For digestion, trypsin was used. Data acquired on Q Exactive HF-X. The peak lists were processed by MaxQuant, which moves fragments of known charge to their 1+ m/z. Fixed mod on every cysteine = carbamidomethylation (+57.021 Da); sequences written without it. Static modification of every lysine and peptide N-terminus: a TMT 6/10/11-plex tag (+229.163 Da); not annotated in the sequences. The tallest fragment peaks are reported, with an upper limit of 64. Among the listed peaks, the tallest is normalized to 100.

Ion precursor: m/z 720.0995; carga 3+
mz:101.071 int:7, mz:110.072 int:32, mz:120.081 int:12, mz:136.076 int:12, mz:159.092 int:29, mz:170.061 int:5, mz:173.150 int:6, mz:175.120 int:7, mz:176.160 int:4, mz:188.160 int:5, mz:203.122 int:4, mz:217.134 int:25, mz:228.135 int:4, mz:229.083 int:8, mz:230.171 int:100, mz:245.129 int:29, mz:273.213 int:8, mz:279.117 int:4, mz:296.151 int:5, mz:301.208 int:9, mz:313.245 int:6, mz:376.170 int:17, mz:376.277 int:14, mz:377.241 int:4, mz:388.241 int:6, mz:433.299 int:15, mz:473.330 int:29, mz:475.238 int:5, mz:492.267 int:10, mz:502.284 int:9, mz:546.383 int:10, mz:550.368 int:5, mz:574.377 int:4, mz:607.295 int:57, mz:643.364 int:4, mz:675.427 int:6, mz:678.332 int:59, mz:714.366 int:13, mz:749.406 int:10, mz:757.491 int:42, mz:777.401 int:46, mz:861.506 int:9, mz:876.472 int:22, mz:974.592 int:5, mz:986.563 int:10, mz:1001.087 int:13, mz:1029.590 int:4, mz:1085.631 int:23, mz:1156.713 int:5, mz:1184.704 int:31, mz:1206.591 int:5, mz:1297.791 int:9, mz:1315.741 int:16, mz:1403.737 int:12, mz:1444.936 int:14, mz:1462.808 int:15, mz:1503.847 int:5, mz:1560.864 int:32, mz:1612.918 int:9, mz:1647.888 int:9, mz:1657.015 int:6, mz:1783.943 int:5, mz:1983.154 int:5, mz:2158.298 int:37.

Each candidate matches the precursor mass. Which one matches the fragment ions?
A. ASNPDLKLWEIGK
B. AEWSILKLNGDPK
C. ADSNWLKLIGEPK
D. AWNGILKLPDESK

Selected: A, ASNPDLKLWEIGK. For the b and y ions, the match counts are 15 for A, 3 for B, 3 for C and 2 for D.

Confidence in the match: 99%
Peak assignments: 230.171 whole tag, 2158.298 prec, 1184.704 b7, 159.092 imm. W, 433.299 y2, 376.277 y1, 1444.936 y8, 714.366 b5, 546.383 y3, 502.284 b3, 861.506 y5, 1612.918 b10, 301.208 b1, 1297.791 b8, 273.213 a1, 675.427 y4, 1657.015 y10, 388.241 b2, 974.592 y6, 1156.713 a7